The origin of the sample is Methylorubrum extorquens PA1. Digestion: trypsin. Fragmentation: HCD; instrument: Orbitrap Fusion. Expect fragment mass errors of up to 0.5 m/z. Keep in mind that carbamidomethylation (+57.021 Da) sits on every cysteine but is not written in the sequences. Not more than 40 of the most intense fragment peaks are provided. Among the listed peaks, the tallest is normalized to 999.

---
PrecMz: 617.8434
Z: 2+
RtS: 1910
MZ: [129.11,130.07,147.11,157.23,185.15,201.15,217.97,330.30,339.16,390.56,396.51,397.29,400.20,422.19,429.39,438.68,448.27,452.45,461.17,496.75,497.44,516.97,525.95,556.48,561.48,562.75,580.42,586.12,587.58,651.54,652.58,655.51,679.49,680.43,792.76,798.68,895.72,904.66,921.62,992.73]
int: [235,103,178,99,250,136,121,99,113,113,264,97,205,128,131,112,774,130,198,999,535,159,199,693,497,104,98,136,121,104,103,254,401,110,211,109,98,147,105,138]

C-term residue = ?
Lysine, i.e. K.

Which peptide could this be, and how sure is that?
IAEEHVPQLAK [almost certain]

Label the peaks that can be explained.
y5 = 556.48, y10++ = 561.48, b6 = 679.49, y6 = 655.51, b2 = 185.15, y1-H2O = 129.11, y7 = 792.76, y9++ = 525.95, y1 = 147.11, b8 or y8-NH3 = 904.66, y2-NH3 = 201.15, b6 isotope = 680.43, y8 = 921.62, a2 = 157.23, b5 = 580.42

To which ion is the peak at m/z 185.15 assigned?
Identity of m/z 185.15: b2 - the first 2 residues (IA), charge 1+.

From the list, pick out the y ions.
y1, y5, y6, y7, y8, y9 and y10.

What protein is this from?
MaoC family dehydratase (KEC54_21300, A0AAX3WCD1), residues 155 to 165 (other genes whose proteins hold it: 2).